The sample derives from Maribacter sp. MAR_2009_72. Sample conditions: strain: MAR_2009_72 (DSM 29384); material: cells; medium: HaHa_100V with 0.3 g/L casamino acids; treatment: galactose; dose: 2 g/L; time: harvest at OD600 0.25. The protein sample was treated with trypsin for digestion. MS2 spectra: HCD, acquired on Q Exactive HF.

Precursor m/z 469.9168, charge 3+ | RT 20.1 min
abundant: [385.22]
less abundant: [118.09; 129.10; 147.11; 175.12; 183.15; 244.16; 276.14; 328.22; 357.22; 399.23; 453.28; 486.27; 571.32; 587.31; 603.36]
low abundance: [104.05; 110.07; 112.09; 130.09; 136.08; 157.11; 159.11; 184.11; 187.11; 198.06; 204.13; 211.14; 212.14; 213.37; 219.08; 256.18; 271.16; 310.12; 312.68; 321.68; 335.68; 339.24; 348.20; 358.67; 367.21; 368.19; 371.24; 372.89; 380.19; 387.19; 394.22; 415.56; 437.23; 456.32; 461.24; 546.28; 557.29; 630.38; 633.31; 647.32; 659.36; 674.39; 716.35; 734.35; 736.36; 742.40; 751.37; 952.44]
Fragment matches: 118.09: y1 +V, 328.22: y3 +PI, 456.32: y4 +K, 603.36: y5 +M(ox), 674.39: y6 +A, 399.23: b3 +LRE, 486.27: b4 +S, 633.31: b5 +M(ox), 734.35: b6 +T, 952.44: b8 +AM(ox), 716.35: b6-H2O, 358.67: b6-H2O^2, 371.24: a3, 104.05: immonium M, 112.09: immonium R-NH3
Peptide call: LRESM(ox)TAM(ox)KPIV
Match confidence: confident, 99%
Modified residues: oxidation on M5 and oxidation on M8; Elemental formula: C59H106N16O19S2; Monoisotopic mass: 1406.7262 Da; Share of listed intensity explained: 18%; Bonds covered: 8 of 11; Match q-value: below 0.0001; Measured neutral mass: 1406.729 Da